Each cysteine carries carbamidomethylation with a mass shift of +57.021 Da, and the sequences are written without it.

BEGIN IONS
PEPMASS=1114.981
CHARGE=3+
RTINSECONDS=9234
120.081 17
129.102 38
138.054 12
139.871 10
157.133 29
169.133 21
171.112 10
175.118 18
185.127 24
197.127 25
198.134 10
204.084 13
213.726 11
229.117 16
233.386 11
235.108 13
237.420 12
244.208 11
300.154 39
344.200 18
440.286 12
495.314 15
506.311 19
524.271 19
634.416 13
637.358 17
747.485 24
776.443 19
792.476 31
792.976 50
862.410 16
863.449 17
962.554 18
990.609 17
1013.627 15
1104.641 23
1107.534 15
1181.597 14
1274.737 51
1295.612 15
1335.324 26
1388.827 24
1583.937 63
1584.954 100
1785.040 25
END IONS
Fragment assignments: y1+ at 175.118, y4+ at 506.311, y6+ at 747.485, y8++ at 495.314, y9+ at 1104.641, y11+ at 1274.737, y14+ at 1583.937, y14++ at 792.476, b2+ at 185.127, b3+ at 300.154, b7+ at 862.410, a2+ at 157.133, internal-LMV at 344.200, immonium F at 120.081, y14++ isotope at 792.976, y14+ isotope at 1584.954
Suggested sequence: ALDFTQWLMVLKISLPVIGLDELLKFIAR (confidence 0.90)
PTMs: none
Theoretical neutral mass: 3341.9189 Da
Intensity explained: 53%
Bonds covered: 10 of 28
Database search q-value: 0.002
Protein: Sarcoplasmic/endoplasmic reticulum calcium ATPase 1 (Atp2a1, Q8R429)
Protein positions: 961-989
Order not shown by the fragments: A1-L2, F4-W7, L8-L15, P16-I18, G19-L20, E22-L23, L24-K25, F26-A28

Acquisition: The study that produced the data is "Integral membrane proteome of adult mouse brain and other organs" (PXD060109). Derived from Mus musculus. Recorded for this sample: genotype: wild type; material: skeletal muscle; extract: integral membrane fraction (carbonate-extracted); time: adult. Proteolytic enzyme: trypsin.